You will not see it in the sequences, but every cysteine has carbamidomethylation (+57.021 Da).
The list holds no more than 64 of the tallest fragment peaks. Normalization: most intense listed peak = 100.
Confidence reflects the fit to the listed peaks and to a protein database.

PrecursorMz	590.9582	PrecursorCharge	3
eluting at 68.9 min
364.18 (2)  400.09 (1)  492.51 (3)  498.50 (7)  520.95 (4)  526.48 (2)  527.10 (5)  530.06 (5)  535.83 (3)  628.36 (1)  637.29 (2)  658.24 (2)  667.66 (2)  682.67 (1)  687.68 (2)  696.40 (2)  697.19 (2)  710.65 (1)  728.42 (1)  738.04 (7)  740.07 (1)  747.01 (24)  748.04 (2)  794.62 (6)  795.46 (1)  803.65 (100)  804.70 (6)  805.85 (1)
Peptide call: DAAKNQVAMNPHNTIF
How sure: strong
Alternative assignments: none in contention
PTMs: none | Molecular formula: C76H119N23O24S | Bonds covered: 2 of 15 | Stretches of unproven order: D1-T14
Peak identities:
b14 2+	747.01
b15 2+	803.65
b14-H2O 2+	738.04
b15-H2O 2+	794.62

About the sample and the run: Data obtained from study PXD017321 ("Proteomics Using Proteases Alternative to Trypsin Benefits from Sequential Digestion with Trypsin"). The sample comes from Schizosaccharomyces pombe OY26. Sample details: strain: oy26; material: whole cell lysate; extract: in-gel digest with AspN. The peptides come from proteins digested with Asp-N. Which instrument and fragmentation? LTQ Orbitrap Elite and CID. Low-resolution MS/MS; allow 0.5 m/z on fragment masses.